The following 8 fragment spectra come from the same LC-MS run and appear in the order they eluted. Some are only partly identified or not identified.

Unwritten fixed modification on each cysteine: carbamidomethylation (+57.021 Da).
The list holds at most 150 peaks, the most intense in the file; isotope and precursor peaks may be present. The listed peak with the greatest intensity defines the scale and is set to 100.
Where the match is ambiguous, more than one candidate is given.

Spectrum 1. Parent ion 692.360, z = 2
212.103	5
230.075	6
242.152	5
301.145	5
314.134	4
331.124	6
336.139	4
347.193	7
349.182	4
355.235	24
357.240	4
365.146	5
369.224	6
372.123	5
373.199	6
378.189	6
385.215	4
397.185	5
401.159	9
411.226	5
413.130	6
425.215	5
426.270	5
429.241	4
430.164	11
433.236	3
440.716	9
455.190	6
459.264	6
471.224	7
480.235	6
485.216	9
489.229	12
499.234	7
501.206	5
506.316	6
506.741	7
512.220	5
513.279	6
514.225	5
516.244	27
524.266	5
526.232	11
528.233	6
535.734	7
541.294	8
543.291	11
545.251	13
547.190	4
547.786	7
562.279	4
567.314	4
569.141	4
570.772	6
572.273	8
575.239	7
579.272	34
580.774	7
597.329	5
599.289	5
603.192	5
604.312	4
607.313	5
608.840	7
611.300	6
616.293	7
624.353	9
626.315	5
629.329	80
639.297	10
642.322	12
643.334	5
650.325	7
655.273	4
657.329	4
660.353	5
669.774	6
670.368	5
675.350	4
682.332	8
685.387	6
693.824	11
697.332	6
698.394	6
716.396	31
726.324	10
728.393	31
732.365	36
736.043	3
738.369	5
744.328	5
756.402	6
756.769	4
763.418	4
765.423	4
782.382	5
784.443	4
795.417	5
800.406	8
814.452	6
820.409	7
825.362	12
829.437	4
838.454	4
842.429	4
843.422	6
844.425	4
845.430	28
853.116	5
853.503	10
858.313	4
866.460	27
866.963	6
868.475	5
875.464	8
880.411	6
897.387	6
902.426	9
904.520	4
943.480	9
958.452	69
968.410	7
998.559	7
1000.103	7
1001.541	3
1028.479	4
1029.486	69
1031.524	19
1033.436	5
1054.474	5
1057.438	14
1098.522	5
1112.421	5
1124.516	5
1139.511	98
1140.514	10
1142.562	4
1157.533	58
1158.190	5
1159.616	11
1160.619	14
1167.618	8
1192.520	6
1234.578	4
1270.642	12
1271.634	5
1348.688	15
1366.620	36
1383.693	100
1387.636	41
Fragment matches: 301.145 is y3 +N[Ammonia-loss]GK | 516.244 is y5 +TN | 629.329 is y6 +I | 728.393 is y7 +V | 843.422 is y8 +D | 958.452 is y9 +D | 1029.486 is y10 +A | 1157.533 is y11 +Q | 579.272 is y11++ | 1270.642 is y12 +L | 355.235 is b3 +LLQ | 426.270 is b4 +A | 541.294 is b5 +D | 868.475 is b8 +DVI | 397.185 is y4-H2O | 471.224 is y9-NH3++ | 506.741 is y10-NH3++ | 1139.511 is y11-H2O | 570.772 is y11-NH3++ | 524.266 is b5-NH3 | 639.297 is b6-NH3 | 738.369 is b7-NH3 | 844.425 is y8 M+1 | 1140.514 is y11-H2O M+1
Candidate sequences:
#1 LLQADDVITNN[Ammonia-loss]GK	speculative, 35%
#2 LLQADDVITN[Ammonia-loss]NGK	speculative, 35%
#3 none of these	speculative, 30%

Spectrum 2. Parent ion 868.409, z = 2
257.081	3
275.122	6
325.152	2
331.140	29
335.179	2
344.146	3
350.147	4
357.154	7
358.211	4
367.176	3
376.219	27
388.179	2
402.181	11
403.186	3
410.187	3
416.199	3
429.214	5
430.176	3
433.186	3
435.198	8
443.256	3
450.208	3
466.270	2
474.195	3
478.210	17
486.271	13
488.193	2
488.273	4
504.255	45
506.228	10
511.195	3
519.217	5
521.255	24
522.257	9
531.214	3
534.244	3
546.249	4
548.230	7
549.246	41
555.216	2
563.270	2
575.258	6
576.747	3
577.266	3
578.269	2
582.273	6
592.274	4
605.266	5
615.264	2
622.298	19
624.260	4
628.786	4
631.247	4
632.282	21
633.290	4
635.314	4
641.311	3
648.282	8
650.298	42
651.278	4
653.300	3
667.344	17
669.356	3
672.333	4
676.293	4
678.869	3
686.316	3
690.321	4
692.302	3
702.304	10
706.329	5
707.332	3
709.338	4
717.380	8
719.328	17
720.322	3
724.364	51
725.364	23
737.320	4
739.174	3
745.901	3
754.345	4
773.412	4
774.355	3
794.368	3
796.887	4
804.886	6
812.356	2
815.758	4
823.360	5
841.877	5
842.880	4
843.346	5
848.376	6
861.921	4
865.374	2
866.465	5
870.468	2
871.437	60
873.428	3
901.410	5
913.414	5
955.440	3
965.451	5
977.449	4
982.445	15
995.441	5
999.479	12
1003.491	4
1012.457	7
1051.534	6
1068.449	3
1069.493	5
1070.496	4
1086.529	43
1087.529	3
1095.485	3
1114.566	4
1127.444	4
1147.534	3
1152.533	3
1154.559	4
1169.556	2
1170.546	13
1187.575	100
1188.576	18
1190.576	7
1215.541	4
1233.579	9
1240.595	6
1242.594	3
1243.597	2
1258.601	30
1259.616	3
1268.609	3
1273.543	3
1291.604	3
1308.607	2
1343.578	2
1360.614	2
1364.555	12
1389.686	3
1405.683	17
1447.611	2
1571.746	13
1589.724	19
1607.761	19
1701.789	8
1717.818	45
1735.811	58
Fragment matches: 376.219 is y3 +QTK | 667.344 is y5 +YQ | 724.364 is y6 +G | 871.437 is y7 +F | 999.479 is y8 +Q | 1086.529 is y9 +S | 1187.575 is y10 +T | 1258.601 is y11 +A | 1405.683 is y12 +F | 1607.761 is y13 +W[Oxidation] | 331.140 is b3 +GAW[Oxidation] | 478.210 is b4 +F | 549.246 is b5 +A | 650.298 is b6 +T | 737.320 is b7 +S | 865.374 is b8 +Q | 1012.457 is b9 +F | 1069.493 is b10 +G | 1360.614 is b12 +YQ | 1589.724 is b14 +QT | 358.211 is y3-H2O | 486.271 is y4-H2O | 1169.556 is y10-H2O | 1170.546 is y10-NH3 | 1240.595 is y11-H2O | 632.282 is b6-H2O | 719.328 is b7-H2O | 848.376 is b8-NH3 | 995.441 is b9-NH3 | 1343.578 is b12-NH3 | 521.255 is a5 | 622.298 is a6 | 709.338 is a7 | 1735.811 is prec | 522.257 is a5 M+1 | 633.290 is b6-H2O M+1 | 725.364 is y6 M+1 | 1070.496 is b10 M+1 | 1087.529 is y9 M+1 | 1188.576 is y10 M+1
Candidate sequences:
#1 GAW[Oxidation]FATSQFGYQQTK	good, 90%
Calculated monoisotopic mass: 1734.8002 Da; Backbone bonds with an ion: 11 of 14

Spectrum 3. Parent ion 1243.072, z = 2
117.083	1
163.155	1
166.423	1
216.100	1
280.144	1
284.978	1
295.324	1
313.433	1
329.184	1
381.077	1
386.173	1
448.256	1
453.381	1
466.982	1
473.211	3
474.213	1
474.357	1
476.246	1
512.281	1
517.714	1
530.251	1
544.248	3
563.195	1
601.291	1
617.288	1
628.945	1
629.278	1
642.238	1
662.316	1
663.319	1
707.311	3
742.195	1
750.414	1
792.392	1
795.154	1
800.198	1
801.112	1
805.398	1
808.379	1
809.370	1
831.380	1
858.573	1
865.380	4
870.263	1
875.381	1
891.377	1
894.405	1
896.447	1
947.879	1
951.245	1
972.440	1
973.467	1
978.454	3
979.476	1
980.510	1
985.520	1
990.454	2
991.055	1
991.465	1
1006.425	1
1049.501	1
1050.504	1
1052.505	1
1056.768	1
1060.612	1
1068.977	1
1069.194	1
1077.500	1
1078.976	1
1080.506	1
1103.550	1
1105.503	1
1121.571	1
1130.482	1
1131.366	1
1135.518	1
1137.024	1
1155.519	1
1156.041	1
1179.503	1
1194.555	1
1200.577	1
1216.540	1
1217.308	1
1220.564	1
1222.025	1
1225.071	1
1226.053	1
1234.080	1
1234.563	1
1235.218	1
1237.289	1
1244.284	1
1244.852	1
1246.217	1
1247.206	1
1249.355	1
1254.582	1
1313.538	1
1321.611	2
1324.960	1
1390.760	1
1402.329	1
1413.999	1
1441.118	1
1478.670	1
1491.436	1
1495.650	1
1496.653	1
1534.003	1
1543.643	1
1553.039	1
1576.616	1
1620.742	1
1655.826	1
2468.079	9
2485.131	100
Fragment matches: 473.211 is y4 | 544.248 is y5 +A | 707.311 is y6 +Y | 865.380 is y8 +GT | 1049.501 is y10 +AL | 1321.611 is y13 +SNA | 1078.976 is y21++ | 1135.518 is y22++ +I | 216.100 is b2 +TN | 329.184 is b3 +I | 476.246 is b4 +F | 662.316 is b6 +AD | 891.377 is b8 +DN | 990.454 is b9 +V | 1620.742 is b16 | 972.440 is b9-H2O | 448.256 is a4 | 2485.131 is prec | 474.213 is y4 M+1 | 663.319 is b6 M+1 | 991.465 is b9 M+1 | 1050.504 is y10 M+1
Candidate sequences:
#1 TNIFADDNVSSSNAALGTYASN[Ammonia-loss]NR	speculative, 20%
#2 TNIFADDNVSSSNAALGTYASNN[Ammonia-loss]R	speculative, 20%
#3 none of these	tentative, 60%

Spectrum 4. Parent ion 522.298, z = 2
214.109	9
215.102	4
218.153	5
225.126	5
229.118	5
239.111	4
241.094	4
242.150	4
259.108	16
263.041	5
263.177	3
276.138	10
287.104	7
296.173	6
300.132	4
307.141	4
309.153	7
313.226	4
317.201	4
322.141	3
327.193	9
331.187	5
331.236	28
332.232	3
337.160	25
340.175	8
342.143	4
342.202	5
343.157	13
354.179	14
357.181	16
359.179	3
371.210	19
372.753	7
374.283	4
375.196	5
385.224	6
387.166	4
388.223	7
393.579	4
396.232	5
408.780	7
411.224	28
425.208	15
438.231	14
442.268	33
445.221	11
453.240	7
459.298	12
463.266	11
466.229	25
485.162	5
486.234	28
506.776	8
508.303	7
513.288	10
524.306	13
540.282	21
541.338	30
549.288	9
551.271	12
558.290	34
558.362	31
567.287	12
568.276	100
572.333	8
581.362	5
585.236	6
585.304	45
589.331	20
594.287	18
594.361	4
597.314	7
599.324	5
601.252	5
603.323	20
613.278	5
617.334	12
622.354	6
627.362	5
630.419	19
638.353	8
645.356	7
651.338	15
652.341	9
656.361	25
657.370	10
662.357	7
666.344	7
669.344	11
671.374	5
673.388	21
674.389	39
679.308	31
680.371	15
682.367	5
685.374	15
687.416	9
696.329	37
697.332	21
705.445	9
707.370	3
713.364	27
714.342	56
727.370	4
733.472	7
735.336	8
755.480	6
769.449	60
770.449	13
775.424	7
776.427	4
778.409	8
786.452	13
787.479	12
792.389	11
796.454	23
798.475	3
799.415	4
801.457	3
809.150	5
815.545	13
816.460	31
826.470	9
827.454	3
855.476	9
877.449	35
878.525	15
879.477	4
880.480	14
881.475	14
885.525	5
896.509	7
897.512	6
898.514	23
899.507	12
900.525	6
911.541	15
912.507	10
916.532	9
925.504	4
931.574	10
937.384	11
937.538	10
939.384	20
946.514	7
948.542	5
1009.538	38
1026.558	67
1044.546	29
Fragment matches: 218.153 is y2 +AK | 331.236 is y3 +I | 459.298 is y4 +Q | 558.362 is y5 +V | 896.509 is y8 +QLD[Dehydrated] | 276.138 is b2 +FQ | 486.234 is b4 +LD[Dehydrated] | 585.304 is b5 +V | 713.364 is b6 +Q | 313.226 is y3-H2O | 442.268 is y4-NH3 | 541.338 is y5-NH3 | 638.353 is y6-NH3 | 878.525 is y8-H2O | 259.108 is b2-NH3 | 371.210 is b3-H2O | 567.287 is b5-H2O | 568.276 is b5-NH3 | 696.329 is b6-NH3 | 879.477 is b8-H2O | 513.288 is prec-H2O++ | 697.332 is b6-NH3 M+1 | 897.512 is y8 M+1
Candidate sequences:
#1 FQLD[Dehydrated]VQIAK	speculative, 30%
#2 none of these	fair, 70%

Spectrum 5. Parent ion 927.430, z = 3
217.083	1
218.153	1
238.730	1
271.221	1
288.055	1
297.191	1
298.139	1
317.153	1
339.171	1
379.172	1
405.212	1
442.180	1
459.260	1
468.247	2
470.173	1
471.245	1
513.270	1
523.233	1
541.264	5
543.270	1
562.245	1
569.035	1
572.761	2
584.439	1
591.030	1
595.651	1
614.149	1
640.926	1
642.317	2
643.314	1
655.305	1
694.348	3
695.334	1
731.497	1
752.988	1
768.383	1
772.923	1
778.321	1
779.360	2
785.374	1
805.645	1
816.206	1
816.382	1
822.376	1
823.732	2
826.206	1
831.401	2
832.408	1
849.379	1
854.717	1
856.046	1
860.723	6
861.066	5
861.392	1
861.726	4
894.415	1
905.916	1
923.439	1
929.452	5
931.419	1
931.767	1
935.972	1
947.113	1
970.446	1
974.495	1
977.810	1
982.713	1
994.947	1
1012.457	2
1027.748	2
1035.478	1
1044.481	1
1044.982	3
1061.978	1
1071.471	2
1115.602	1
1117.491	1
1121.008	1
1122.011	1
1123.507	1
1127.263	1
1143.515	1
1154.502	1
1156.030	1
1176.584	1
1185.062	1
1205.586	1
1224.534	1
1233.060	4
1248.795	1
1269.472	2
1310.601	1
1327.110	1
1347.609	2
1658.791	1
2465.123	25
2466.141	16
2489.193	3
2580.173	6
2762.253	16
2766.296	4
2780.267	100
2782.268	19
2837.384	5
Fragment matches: 218.153 is y2 +AK | 468.247 is y4 +YS | 694.348 is y6 +PE | 831.401 is y7 +H | 1123.507 is y9 +YE | 655.305 is y11++ +SV | 849.379 is y15++ | 905.916 is y16++ +L | 1012.457 is y18++ +VN | 1156.030 is y21++ +ATD | 2465.123 is y23 +PG | 1233.060 is y23++ | 2580.173 is y24 +D | 860.723 is y24+++ | 541.264 is b6 | 642.317 is b7 +T | 970.446 is b10 +DVN | 1224.534 is y23-NH3++ | 298.139 is b3-H2O | 1035.478 is b20-NH3++ | 513.270 is a6 | 2780.267 is prec | 832.408 is y7 M+1 | 2466.141 is y23 M+1
Candidate sequences:
#1 VTDPGATDVNLDGFS[Dehydrated]SVYEHPEYSAK	speculative, 10%
#2 VTDPGATDVNLDGFSS[Dehydrated]VYEHPEYSAK	speculative, 10%
#3 VTDPGATDVNLD[Dehydrated]GFSSVYEHPEYSAK	speculative, 10%
#4 VTDPGATDVNLDGFSSVYE[Dehydrated]HPEYSAK	speculative, 5%
#5 none of these	fair, 65%

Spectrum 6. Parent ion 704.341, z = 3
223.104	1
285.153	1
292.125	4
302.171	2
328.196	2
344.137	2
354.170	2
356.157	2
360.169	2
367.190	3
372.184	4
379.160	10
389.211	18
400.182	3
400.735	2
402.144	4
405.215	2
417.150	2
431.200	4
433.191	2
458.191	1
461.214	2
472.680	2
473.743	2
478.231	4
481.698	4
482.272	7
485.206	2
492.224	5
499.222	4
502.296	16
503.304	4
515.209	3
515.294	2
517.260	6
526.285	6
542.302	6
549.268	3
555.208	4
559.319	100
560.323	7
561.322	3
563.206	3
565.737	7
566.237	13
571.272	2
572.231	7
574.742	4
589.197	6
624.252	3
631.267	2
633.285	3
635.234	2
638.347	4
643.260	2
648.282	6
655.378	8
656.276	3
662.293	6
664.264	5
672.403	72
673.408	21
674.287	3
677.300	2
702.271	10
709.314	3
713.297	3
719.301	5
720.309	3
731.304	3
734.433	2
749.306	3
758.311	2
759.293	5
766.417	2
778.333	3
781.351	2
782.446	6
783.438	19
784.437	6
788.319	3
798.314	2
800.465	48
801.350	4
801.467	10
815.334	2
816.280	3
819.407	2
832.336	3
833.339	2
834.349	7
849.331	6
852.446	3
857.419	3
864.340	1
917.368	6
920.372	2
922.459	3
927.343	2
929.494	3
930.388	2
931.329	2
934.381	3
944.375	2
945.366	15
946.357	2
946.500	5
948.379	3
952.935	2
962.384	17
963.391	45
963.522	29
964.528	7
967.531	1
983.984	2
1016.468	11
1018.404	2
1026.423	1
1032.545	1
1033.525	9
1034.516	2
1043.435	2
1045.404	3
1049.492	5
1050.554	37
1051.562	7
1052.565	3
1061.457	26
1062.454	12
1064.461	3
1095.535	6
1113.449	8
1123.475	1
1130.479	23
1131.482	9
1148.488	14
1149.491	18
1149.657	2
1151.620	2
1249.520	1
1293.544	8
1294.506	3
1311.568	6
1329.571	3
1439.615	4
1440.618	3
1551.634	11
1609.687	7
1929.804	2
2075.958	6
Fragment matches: 389.211 is y3 +NQK | 502.296 is y4 +L | 559.319 is y5 +G | 672.403 is y6 +L | 800.465 is y7 +Q | 400.735 is y7++ | 963.522 is y8 +Y | 482.272 is y8++ | 1050.554 is y9 +S | 400.182 is b4 | 515.209 is b5 +N[Deamidated] | 572.231 is b6 +G | 719.301 is b7 +F | 962.384 is b10 +GGE | 1061.457 is b11 +V | 1148.488 is b12 +S | 1311.568 is b13 +Y | 1439.615 is b14 +Q | 1609.687 is b16 +LG | 372.184 is y3-NH3 | 542.302 is y5-NH3 | 655.378 is y6-NH3 | 328.196 is y6-NH3++ | 783.438 is y7-NH3 | 946.500 is y8-NH3 | 1032.545 is y9-H2O | 1033.525 is y9-NH3 | 517.260 is y9-NH3++ | 555.208 is b6-NH3 | 702.271 is b7-NH3 | 758.311 is b8-H2O | 759.293 is b8-NH3 | 815.334 is b9-H2O | 944.375 is b10-H2O | 945.366 is b10-NH3 | 1043.435 is b11-H2O | 1130.479 is b12-H2O | 1293.544 is b13-H2O | 1294.506 is b13-NH3 | 285.153 is GLN internal | 379.160 is SYQ internal | 405.215 is YQL internal | 478.231 is VSYQ internal | 503.304 is y4 M+1 | 560.323 is y5 M+1 | 561.322 is y5 M+2 | 673.408 is y6 M+1 | 720.309 is b7 M+1 | 784.437 is y7-NH3 M+1 | 801.467 is y7 M+1 | 964.528 is y8 M+1 | 1051.562 is y9 M+1 | 1052.565 is y9 M+2 | 1062.454 is b11 M+1 | 1131.482 is b12-H2O M+1 | 1149.491 is b12 M+1 | 1440.618 is b14 M+1
Candidate sequences:
#1 LGDNN[Deamidated]GFGGEVSYQLGLNQK	good, 95%
Calculated monoisotopic mass: 2109.9967 Da; Backbone bonds with an ion: 12 of 19

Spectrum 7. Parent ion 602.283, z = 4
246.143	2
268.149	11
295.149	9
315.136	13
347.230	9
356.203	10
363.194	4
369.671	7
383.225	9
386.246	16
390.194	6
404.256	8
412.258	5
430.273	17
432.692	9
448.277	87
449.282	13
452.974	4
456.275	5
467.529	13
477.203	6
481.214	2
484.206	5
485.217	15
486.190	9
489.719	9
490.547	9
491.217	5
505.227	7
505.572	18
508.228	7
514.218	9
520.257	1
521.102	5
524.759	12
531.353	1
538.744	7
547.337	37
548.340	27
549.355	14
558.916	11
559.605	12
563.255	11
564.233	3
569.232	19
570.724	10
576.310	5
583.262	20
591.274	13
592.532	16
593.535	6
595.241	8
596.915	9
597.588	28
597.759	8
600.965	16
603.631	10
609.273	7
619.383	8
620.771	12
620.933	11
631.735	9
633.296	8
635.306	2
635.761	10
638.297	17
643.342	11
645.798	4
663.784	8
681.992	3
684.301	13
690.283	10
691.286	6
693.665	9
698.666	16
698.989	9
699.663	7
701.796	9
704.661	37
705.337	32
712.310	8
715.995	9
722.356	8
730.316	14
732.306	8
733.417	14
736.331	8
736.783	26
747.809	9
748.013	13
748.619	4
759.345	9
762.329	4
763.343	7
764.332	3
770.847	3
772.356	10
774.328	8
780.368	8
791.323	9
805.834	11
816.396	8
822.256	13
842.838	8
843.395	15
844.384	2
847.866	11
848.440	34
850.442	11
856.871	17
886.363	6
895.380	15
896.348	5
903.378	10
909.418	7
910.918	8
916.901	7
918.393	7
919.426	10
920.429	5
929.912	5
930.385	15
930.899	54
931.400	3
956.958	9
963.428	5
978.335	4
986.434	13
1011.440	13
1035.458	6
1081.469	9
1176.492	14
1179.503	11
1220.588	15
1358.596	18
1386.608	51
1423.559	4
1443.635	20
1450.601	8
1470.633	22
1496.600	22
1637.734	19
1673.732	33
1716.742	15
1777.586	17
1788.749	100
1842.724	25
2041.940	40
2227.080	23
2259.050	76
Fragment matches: 347.230 is y3 +TVK | 448.277 is y4 +T | 547.337 is y5 +V | 733.417 is y7 +DA | 848.440 is y8 +D | 2259.050 is y21 | 295.149 is b2 +FF | 609.273 is b5 +AEN | 722.356 is b6 +L | 1386.608 is b12 | 1673.732 is b15 +TAD | 1788.749 is b16 +D | 430.273 is y4-H2O | 705.337 is b6-NH3 | 1470.633 is b13-NH3 | 1842.724 is b17-NH3 | 449.282 is y4 M+1 | 548.340 is y5 M+1
Candidate sequences:
#1 FFAENLGILDNNTADDAVTTVK, carrying a calcium ion in place of two protons (+37.947 Da) at an undetermined site	tentative, 40%
#2 none of these	tentative, 60%

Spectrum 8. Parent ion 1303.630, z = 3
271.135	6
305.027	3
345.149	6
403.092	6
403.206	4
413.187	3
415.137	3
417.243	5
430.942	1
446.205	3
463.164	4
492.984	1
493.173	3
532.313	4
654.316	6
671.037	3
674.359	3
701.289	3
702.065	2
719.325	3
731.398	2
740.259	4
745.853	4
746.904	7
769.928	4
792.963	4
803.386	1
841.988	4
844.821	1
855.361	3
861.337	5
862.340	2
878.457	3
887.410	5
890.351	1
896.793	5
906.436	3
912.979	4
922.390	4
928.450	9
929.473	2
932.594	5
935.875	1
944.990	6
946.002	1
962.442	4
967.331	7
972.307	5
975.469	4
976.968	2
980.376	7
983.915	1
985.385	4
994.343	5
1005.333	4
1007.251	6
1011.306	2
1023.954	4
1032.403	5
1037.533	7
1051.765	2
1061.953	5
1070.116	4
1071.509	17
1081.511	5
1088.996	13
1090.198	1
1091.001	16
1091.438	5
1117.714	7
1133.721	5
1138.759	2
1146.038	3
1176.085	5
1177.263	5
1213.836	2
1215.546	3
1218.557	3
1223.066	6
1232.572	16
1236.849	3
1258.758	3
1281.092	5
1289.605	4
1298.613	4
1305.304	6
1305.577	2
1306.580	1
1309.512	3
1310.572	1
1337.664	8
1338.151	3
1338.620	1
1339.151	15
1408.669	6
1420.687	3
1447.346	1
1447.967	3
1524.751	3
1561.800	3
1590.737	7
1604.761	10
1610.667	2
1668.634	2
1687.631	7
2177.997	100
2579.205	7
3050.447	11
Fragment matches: nothing assigned
Candidate sequences: not identified

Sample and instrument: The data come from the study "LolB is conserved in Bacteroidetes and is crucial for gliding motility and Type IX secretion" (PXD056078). Sample organism: Flavobacterium johnsoniae. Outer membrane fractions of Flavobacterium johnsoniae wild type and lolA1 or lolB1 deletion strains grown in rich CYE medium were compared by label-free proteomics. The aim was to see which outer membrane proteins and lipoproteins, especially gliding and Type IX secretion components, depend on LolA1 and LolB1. Cleaved with trypsin. Run on timsTOF Pro.